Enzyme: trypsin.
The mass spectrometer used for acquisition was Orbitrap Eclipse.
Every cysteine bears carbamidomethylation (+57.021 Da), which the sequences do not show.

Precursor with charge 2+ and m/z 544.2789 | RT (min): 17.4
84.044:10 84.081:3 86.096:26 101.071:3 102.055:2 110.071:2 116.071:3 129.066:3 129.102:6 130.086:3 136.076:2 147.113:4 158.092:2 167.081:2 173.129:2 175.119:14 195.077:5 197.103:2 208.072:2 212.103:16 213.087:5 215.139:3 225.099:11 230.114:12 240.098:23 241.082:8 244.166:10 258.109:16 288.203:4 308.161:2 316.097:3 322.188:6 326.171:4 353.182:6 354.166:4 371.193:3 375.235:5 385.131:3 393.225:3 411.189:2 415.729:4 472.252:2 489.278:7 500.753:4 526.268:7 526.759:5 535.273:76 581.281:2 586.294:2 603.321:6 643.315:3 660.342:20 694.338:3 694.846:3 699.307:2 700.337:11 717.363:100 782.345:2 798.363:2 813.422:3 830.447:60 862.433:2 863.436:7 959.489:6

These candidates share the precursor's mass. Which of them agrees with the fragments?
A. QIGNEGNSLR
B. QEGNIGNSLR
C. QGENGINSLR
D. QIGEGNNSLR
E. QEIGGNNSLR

E, QEIGGNNSLR. Counting the matched b and y ions gives 5 for A, 8 for B, 5 for C, 7 for D and 12 for E.

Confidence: very high, 99%
Peak labels:
175.119,y(1)
288.203,y(2)
375.235,y(3)
489.278,y(4)
603.321,y(5)
660.342,y(6)
717.363,y(7)
830.447,y(8)
415.729,y(8)²⁺
959.489,y(9)
258.109,b(2)
371.193,b(3)
158.092,y(1)-NH3
472.252,y(4)-NH3
586.294,y(5)-NH3
643.315,y(6)-NH3
700.337,y(7)-NH3
813.422,y(8)-NH3
240.098,b(2)-H2O
241.082,b(2)-NH3
353.182,b(3)-H2O
354.166,b(3)-NH3
411.189,b(4)-NH3
782.345,b(8)-H2O
101.071,a(1)
230.114,a(2)
535.273,precursor-H2O²⁺
84.044,E-H2O immonium
86.096,L/I immonium
102.055,E immonium